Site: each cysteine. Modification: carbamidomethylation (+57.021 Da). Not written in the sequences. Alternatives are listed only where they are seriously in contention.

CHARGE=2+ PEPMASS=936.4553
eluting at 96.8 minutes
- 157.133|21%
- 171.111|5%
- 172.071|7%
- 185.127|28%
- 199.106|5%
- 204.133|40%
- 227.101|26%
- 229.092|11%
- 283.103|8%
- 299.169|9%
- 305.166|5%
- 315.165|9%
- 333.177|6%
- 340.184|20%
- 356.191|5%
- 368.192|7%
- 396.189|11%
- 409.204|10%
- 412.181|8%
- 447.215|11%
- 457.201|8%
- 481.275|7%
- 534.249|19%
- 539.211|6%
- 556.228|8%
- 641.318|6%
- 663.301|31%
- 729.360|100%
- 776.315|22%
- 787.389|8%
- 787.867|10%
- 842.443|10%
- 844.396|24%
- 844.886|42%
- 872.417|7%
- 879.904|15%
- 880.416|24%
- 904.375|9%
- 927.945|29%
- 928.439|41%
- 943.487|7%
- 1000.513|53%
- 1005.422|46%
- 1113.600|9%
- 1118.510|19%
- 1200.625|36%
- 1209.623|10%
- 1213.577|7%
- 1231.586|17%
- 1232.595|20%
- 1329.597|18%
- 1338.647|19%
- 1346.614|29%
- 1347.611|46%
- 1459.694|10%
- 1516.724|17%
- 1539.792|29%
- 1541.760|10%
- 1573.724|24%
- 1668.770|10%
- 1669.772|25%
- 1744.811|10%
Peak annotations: no assignments
Suggested sequence: no confident match
Observed mass: 1870.896 Da

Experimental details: The protein sample was treated with trypsin for digestion. The peptides were measured on Q Exactive.